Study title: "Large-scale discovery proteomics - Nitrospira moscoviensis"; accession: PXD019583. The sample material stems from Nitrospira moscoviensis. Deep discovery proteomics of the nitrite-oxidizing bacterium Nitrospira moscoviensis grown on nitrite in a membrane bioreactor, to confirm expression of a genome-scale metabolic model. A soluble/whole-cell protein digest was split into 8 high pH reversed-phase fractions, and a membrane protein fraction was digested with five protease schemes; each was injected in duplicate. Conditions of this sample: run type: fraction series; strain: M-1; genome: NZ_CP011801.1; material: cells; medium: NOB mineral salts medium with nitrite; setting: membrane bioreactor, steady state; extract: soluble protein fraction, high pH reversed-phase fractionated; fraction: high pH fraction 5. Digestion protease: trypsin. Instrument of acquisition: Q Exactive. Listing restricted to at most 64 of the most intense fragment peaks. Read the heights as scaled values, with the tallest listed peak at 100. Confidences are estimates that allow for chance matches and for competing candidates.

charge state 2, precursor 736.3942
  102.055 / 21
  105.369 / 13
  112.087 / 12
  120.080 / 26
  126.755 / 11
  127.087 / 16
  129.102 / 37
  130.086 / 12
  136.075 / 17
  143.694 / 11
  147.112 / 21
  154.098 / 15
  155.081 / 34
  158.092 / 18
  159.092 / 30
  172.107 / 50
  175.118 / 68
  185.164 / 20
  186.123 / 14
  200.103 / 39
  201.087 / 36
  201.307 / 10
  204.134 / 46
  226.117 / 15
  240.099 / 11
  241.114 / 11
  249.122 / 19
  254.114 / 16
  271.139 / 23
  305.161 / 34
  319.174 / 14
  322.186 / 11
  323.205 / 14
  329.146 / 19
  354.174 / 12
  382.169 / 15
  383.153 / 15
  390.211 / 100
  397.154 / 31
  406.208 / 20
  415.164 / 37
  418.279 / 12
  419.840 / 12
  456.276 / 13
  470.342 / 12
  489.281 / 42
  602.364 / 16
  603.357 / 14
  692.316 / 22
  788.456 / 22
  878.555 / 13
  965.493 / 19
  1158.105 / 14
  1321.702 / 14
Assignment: QAAEQGVSVIVWGK
Estimated confidence: high, 99%
Alternatives: none in contention
Chemical formula: C66H106N18O20
Theoretical neutral mass: 1470.7831 Da
Mass error: -6.3 ppm
Intensity explained: 46%
Bonds covered: 8 of 13
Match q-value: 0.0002
Protein: Protein TolB (tolB, A0A0K2GGW8)
Protein positions: 99-112
Protein's organism: Nitrospira moscoviensis
Measured neutral mass: 1470.774 Da
Assignments: 102.055 is imm. E, 129.102 is y1-H2O, 130.086 is y1-NH3, 147.112 is y1, 159.092 is imm. W, 172.107 is a2, 186.123 is y2-H2O, 200.103 is b2, 204.134 is y2, 254.114 is b3-NH3, 271.139 is b3, 329.146 is int. AEQ, 382.169 is b4-H2O, 383.153 is b4-NH3, 390.211 is y3, 489.281 is y4, 602.364 is y5, 788.456 is y7, 965.493 is b10-H2O